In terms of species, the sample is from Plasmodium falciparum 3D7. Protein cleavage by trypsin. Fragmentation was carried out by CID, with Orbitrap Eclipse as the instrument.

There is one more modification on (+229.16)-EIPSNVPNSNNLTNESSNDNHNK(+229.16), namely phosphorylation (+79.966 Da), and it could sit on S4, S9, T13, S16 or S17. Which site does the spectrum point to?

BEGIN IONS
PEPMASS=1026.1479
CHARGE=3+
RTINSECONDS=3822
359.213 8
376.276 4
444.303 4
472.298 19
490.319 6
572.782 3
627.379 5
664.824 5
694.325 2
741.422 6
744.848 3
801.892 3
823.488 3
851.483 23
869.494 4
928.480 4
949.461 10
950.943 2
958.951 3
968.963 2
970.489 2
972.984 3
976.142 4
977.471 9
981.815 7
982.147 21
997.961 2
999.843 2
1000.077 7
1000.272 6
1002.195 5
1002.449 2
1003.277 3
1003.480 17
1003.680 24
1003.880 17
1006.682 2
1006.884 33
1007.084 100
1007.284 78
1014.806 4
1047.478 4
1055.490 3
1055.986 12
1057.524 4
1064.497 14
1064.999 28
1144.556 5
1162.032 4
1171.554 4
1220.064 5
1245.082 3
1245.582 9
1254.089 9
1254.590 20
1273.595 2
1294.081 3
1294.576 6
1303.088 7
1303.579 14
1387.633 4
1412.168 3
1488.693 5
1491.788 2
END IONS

There is a fit between b6 at 949.461, y15++ at 958.951 and y17++ at 1064.497 and S4, and none between b6 at 949.461, y15++ at 958.951 and y17++ at 1064.497 and S9. S4, not T13, is consistent with b6 at 949.461, y17++ at 1064.497 and y11 at 1488.693. The signal assigned to b6 at 949.461, y17++ at 1064.497 and y8 at 1144.556 is compatible with S4 and not with S16. The modification is assigned to S4: (+229.16)-EIPS(+79.97)NVPNSNNLTNESSNDNHNK(+229.16).

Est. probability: 0.98
Fragment matches: {"359.213": "b1", "376.276": "y1", "444.303": "a2", "472.298": "b2", "490.319": "y2", "572.782": "y8++", "627.379": "y3", "694.325": "y10++", "741.422": "y4", "744.848": "y11++", "851.483": "b6-H3PO4", "949.461": "b6", "958.951": "y15++", "970.489": "y6", "1055.490": "y17-H2O++", "1055.986": "y17-NH3++", "1057.524": "y7", "1064.497": "y17++", "1064.999": "y17++ isotope", "1144.556": "y8", "1245.082": "b21-H3PO4++", "1254.089": "y21-H3PO4++", "1254.590": "y21-H3PO4++ isotope", "1273.595": "y9", "1294.576": "y21-NH3++", "1303.088": "y21++", "1303.579": "y21++ isotope", "1387.633": "y10", "1488.693": "y11"}